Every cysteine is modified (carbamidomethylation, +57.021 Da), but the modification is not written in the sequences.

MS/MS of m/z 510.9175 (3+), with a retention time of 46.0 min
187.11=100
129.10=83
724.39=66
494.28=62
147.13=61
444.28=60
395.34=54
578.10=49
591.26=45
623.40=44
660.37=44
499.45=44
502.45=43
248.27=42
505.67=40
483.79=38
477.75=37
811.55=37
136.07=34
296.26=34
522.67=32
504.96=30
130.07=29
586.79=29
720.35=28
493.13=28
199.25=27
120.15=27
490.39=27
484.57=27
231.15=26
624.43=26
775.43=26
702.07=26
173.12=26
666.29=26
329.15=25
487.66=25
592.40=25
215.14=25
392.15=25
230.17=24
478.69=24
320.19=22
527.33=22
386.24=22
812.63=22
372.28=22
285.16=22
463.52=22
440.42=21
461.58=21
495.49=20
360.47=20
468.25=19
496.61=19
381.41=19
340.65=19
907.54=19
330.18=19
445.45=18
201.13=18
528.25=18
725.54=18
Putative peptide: KTVDM(ox)ESTEVFTK, probability 0.99
Modifications: oxidation on M5
Chemical formula: C65H107N15O25S
Error: +1.5 ppm
Explained intensity: 41%
Cleavages seen: 12 of 12
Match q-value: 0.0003
Measured neutral mass: 1529.731 Da
Stretches of unproven order: none
Ions assigned: {"y1-H2O": 129.10, "y6": 724.39, "y4": 494.28, "y1": 147.13, "b4": 444.28, "y3": 395.34, "b5": 591.26, "y5": 623.40, "y2": 248.27, "y7": 811.55, "b5++": 296.26, "precursor-H2O+++": 504.96, "b6": 720.35, "imm(F)": 120.15, "y2-NH3": 231.15, "y12++": 702.07, "b3": 329.15, "b2": 230.17, "y7 isotope": 812.63, "b4 isotope": 445.45, "y6 isotope": 725.54}

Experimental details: The sample material stems from Homo sapiens. Sample conditions: material: neuron-derived exosomes from blood plasma; clinical group: Parkinson disease; extract: L1CAM immunocapture, S-trap tryptic digest. The digest was prepared with trypsin. Mass spectrometer: Orbitrap Fusion. Fragmentation method: HCD. MS2 resolution: low (0.5 m/z tolerance).